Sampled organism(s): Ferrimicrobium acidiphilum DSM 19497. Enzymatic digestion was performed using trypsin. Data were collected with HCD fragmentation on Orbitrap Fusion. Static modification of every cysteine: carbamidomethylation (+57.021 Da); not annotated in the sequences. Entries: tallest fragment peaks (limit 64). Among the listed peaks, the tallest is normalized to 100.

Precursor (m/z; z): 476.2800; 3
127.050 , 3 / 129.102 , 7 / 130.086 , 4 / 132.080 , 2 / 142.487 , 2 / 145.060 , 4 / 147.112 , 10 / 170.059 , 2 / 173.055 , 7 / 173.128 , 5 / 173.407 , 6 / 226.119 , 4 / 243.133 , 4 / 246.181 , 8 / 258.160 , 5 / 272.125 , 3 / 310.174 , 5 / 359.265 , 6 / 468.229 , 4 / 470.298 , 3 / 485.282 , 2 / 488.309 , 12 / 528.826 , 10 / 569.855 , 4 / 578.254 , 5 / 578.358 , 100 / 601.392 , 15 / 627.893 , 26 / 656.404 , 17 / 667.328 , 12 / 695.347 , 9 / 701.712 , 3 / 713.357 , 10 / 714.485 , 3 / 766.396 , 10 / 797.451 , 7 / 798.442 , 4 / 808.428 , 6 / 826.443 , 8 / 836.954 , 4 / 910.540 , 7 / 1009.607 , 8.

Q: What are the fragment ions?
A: 147.112 is y1 +K | 246.181 is y2 +V | 359.265 is y3 +L | 488.309 is y4 +E | 601.392 is y5 +I | 528.826 is y9^2 | 578.358 is y10^2 +V | 627.893 is y11^2 +V | 656.404 is y12^2 +G | 173.055 is b2 +DG | 272.125 is b3 +V | 713.357 is b7 | 826.443 is b8 +I | 129.102 is y1-H2O | 130.086 is y1-NH3 | 470.298 is y4-H2O | 695.347 is b7-H2O | 808.428 is b8-H2O | 145.060 is a2 | 798.442 is a8 | 243.133 is int. EI

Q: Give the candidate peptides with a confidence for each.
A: DGVVRGEIIELVK
ID confidence: secure

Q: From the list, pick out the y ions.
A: y1, y2, y3, y4, y5, y9, y10, y11 and y12.